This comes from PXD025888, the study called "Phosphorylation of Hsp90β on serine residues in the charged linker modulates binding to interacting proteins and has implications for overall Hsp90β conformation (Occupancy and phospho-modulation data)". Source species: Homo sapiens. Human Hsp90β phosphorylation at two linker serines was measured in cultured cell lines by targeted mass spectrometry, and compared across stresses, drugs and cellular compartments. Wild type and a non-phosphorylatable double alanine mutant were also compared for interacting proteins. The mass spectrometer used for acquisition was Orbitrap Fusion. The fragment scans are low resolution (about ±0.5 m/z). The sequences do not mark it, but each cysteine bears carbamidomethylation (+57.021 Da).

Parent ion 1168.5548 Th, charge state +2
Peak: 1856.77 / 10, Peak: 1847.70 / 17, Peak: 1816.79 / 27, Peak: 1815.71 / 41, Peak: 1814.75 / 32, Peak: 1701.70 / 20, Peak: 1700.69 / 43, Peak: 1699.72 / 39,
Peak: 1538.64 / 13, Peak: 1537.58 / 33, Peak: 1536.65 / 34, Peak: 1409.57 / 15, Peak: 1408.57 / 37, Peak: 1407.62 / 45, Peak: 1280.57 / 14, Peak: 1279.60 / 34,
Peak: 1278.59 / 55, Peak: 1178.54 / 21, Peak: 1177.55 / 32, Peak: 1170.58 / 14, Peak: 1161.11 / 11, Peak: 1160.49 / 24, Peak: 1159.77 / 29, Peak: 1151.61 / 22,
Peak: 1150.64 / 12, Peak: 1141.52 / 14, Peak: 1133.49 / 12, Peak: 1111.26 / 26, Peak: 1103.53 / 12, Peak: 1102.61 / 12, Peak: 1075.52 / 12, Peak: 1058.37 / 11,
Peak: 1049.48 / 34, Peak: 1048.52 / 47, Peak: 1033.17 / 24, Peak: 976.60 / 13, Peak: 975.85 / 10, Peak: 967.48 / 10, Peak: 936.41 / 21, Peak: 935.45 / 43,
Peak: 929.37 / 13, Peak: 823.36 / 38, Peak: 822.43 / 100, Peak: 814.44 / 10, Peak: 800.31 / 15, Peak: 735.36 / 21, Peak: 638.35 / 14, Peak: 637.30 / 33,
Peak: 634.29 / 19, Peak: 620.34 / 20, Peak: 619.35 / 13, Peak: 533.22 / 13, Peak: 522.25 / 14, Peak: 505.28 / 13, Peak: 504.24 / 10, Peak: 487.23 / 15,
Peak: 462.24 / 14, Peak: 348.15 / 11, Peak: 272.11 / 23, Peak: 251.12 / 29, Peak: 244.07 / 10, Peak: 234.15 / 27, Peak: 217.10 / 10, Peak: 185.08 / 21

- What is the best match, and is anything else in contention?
  DGVNK(+8)DYEETELISTTANYR(+10) (confidence 99%)

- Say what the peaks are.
    185.08 y1
  244.07 a3
  272.11 b3
  348.15 y2
  462.24 y3
  504.24 b5-H2O
  505.28 b5-NH3
  522.25 b5
  533.22 y4
  619.35 b6-H2O
  620.34 b6-NH3
  634.29 y5
  637.30 b6
  638.35 b6 iso1
  735.36 y6
  800.31 b7
  822.43 y7
  823.36 y7 iso1
  929.37 b8
  935.45 y8
  936.41 y8 iso1
  975.85 y16²⁺
  1033.17 y17²⁺
  1048.52 y9
  1049.48 y9 iso1
  1058.37 b9
  1111.26 y19²⁺
  1141.52 b10-H2O
  1159.77 precursor-H2O²⁺
  1177.55 y10
  1178.54 y10 iso1
  1278.59 y11
  1279.60 y11 iso1
  1407.62 y12
  1408.57 y12 iso1
  1536.65 y13
  1537.58 y13 iso1
  1699.72 y14
  1700.69 y14 iso1
  1814.75 y15
  1815.71 y15 iso1
  1856.77 b17-H2O

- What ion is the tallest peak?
  m/z 822.43 is labelled y7, which refers to the last 7 residues (STTANYR), charge 1+.

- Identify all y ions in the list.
  y1, y2, y3, y4, y5, y6, y7, y8, y9, y10, y11, y12, y13, y14, y15, y16, y17 and y19.

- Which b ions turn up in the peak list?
  b3, b5, b6, b7, b8 and b9.